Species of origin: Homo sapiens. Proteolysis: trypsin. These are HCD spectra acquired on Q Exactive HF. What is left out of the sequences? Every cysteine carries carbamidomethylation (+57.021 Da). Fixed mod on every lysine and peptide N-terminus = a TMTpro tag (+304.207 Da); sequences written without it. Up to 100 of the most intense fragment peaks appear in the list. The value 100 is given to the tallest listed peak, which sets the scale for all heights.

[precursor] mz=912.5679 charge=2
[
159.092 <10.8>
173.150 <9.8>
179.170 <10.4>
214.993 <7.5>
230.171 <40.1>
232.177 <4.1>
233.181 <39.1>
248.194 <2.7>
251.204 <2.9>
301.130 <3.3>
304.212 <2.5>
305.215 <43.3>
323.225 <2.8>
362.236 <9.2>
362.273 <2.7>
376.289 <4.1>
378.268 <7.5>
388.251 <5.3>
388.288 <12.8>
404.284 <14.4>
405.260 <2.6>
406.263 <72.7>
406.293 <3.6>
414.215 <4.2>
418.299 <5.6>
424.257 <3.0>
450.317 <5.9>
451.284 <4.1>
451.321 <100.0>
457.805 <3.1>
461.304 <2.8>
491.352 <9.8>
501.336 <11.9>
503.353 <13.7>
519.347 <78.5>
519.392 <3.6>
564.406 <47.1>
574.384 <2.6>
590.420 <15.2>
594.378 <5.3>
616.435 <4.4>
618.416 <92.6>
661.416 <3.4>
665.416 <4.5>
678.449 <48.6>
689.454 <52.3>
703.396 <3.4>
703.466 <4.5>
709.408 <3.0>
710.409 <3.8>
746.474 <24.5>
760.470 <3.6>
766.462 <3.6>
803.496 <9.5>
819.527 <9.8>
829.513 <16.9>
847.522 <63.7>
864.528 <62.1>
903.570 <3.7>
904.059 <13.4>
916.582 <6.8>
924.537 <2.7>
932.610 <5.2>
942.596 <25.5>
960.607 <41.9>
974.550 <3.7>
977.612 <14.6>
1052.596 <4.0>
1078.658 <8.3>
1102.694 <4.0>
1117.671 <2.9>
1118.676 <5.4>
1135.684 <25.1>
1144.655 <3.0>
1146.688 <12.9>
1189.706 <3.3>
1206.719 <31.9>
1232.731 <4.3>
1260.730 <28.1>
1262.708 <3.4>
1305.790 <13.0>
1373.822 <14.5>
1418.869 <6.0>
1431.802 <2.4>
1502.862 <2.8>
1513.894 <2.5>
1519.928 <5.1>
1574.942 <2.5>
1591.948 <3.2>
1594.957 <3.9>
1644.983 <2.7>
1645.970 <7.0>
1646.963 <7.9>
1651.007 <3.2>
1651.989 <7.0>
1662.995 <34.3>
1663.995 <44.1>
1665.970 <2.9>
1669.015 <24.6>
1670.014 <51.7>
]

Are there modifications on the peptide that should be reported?
No modification to report.

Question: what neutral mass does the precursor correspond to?
Computed: 1823.121 Da. Method: (m/z − 1.00728) × 2.

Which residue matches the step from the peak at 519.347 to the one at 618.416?
Taking the difference yields 99.069, in agreement with valine (V), residue mass 99.068.

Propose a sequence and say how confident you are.
TLVAGTIWNLK (99%)

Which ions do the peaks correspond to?
* 159.092 = imm. W
* 301.130 = internal WN
* 305.215 = intact tag
* 378.268 = a1
* 406.263 = b1
* 414.215 = internal IWN
* 451.321 = y1
* 491.352 = a2
* 501.336 = b2-H2O
* 519.347 = b2
* 564.406 = y2
* 590.420 = a3
* 618.416 = b3
* 661.416 = y3-NH3
* 678.449 = y3
* 689.454 = b4
* 746.474 = b5
* 819.527 = a6
* 829.513 = b6-H2O
* 847.522 = b6
* 864.528 = y4
* 903.570 = parent-H2O^2
* 904.059 = parent-NH3^2
* 932.610 = a7
* 942.596 = b7-H2O
* 960.607 = b7
* 977.612 = y5
* 1078.658 = y6
* 1117.671 = y7-H2O
* 1135.684 = y7
* 1146.688 = b8
* 1206.719 = y8
* 1232.731 = a9
* 1260.730 = b9
* 1305.790 = y9
* 1373.822 = b10
* 1418.869 = y10

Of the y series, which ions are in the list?
y1, y2, y3, y4, y5, y6, y7, y8, y9 and y10.

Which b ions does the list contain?
b1, b2, b3, b4, b5, b6, b7, b8, b9 and b10.

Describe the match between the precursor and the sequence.
The mass error is +2.5 ppm, as the calculated m/z is 912.5656.